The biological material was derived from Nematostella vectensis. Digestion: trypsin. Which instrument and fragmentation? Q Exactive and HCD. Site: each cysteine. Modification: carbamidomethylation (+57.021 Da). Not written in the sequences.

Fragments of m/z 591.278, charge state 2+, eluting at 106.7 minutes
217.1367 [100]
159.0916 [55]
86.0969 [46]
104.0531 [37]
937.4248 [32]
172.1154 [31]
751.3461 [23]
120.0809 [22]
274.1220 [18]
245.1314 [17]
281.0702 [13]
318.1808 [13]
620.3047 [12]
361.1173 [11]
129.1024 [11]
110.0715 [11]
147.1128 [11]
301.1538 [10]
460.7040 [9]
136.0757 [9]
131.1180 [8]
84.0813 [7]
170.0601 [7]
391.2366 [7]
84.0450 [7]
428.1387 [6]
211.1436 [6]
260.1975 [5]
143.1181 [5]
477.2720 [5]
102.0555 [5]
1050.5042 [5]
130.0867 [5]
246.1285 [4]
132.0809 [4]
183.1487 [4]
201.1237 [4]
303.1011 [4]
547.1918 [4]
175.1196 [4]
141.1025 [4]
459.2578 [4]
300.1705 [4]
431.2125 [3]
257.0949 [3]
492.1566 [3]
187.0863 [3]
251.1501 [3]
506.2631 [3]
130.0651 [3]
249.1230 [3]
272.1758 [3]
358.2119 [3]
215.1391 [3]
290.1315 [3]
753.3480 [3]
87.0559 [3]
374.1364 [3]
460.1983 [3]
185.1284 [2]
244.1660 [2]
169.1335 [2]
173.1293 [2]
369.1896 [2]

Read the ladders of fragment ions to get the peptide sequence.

The neutral mass of the precursor (m/z 591.278, 2+) is 1180.541 Da.

Reading the y ions from the C-terminus, with water plus a proton (19.018) as the start:
y1 147.1128: +128.0950 = K
y2 260.1975: +113.0847 = L/I
y3 391.2366: +131.0391 = M
y4 506.2631: +115.0265 = D
y5 620.3047: +114.0416 = N
y6 751.3461: +131.0414 = M
y7 937.4248: +186.0787 = W
y8 1050.5042: +113.0794 = L/I
Gap between the last y ion and the whole peptide (MH+): 131.04 = M

Series: b; read from: N-terminus; start: a proton (1.007):
b2 245.1314: +244.1241 = a mass that would fit F + P, or L/I + M
b3 431.2125: +186.0811 = W

Peptide matched to the spectrum: MLWMNDMLK, computed mass 1180.544 Da. The mass differences alone cannot distinguish L from I.

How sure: 0.99
Fragment matches:
m/z 147.1128: y(1)
m/z 260.1975: y(2)
m/z 391.2366: y(3)
m/z 506.2631: y(4)
m/z 620.3047: y(5)
m/z 751.3461: y(6)
m/z 937.4248: y(7)
m/z 1050.5042: y(8)
m/z 245.1314: b(2)
m/z 431.2125: b(3)
m/z 129.1024: y(1)-H2O
m/z 130.0867: y(1)-NH3
m/z 460.7040: y(7)-NH3^2+
m/z 217.1367: a(2)
m/z 272.1758: int LW-CO
m/z 300.1705: int LW
m/z 361.1173: int MND
m/z 492.1566: int MNDM
m/z 547.1918: int WMND
m/z 84.0813: K-NH3 immonium
m/z 86.0969: L/I immonium
m/z 87.0559: N immonium
m/z 104.0531: M immonium
m/z 159.0916: W immonium